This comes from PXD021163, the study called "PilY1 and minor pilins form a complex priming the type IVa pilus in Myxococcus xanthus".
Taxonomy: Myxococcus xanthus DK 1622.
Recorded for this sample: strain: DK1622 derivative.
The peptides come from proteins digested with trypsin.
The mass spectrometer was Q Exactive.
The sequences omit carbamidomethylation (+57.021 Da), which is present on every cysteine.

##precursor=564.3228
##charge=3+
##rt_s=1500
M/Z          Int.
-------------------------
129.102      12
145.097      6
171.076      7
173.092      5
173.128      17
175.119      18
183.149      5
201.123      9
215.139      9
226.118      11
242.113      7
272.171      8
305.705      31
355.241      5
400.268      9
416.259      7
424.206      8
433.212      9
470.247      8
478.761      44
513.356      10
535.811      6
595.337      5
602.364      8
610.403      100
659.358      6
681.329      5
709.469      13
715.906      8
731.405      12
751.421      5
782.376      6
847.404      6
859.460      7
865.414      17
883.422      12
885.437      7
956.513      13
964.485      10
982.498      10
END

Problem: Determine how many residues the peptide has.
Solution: Its length is 16 residues.

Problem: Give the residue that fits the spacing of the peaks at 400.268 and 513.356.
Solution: The gap amounts to 113.088; the matching residue is leucine or isoleucine (L/I) at residue mass 113.084.

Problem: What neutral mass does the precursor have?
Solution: 1689.947 Da, the result of (m/z minus 1.00728) times 3.

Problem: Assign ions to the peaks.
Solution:
175.119: y1 +R
272.171: y2 +P
400.268: y3 +K
513.356: y4 +L
610.403: y5 +P
305.705: y5 2+
709.469: y6 +V
355.241: y6 2+
201.123: b2 +TV
681.329: b7
782.376: b8 +T
883.422: b9 +T
982.498: b10 +V
865.414: b9-H2O
433.212: b9-H2O 2+
964.485: b10-H2O
173.128: a2

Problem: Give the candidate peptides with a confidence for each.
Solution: TVTHGQGTTVVPLKPR (very strong)

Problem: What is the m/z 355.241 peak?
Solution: m/z 355.241, ion y6 2+, the last 6 residues (VPLKPR), charge 2+.

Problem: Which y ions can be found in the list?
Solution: y1, y2, y3, y4, y5 and y6.

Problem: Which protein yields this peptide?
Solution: Ferric siderophore ABC transporter periplasmic ferric siderophore-binding protein (MXAN_0687, Q1DEG8), residues 24 to 39.